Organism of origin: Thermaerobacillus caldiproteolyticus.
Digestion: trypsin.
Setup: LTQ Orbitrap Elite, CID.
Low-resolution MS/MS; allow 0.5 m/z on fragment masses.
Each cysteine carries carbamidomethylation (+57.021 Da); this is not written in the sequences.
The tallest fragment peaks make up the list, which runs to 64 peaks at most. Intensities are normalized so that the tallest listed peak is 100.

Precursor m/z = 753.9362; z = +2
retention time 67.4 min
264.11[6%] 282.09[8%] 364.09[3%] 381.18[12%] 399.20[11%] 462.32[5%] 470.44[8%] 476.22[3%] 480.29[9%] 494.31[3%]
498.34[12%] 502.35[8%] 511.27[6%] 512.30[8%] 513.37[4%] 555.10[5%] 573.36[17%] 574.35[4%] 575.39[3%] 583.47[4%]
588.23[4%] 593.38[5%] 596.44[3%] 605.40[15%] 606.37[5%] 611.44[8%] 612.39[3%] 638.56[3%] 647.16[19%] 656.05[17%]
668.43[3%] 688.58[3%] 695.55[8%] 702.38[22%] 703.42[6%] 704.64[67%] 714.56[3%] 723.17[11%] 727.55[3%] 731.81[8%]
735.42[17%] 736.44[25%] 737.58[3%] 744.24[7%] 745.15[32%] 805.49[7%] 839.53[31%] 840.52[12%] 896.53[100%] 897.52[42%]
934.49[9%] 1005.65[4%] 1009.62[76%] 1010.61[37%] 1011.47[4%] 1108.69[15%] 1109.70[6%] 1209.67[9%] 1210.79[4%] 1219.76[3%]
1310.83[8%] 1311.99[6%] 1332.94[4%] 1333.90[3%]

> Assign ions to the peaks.
502.35 -> y4, 573.36 -> y5 +A, 702.38 -> y6 +E, 839.53 -> y7 +H, 896.53 -> y8 +G, 1009.62 -> y9 +I, 1108.69 -> y10 +V, 1209.67 -> y11 +T, 605.40 -> y11^2, 1310.83 -> y12 +T, 656.05 -> y12^2, 704.64 -> y13^2 +P, 399.20 -> b4, 498.34 -> b5 +V, 611.44 -> b6 +I, 668.43 -> b7 +G, 805.49 -> b8 +H, 934.49 -> b9 +E, 1005.65 -> b10 +A, 1219.76 -> b12 +TI, 695.55 -> y13-H2O^2, 381.18 -> b4-H2O, 480.29 -> b5-H2O, 593.38 -> b6-H2O, 470.44 -> a5, 583.47 -> a6, 745.15 -> prec-H2O^2, 574.35 -> y5+i, 612.39 -> b6+i, 703.42 -> y6+i, 840.52 -> y7+i, 897.52 -> y8+i, 1010.61 -> y9+i, 1109.70 -> y10+i, 1210.79 -> y11+i, 1311.99 -> y12+i

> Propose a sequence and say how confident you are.
#1 VPTTVIGHEATILR (prob. 99%)

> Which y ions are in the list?
y4, y5, y6, y7, y8, y9, y10, y11, y12 and y13.

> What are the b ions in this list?
b4, b5, b6, b7, b8, b9, b10 and b12.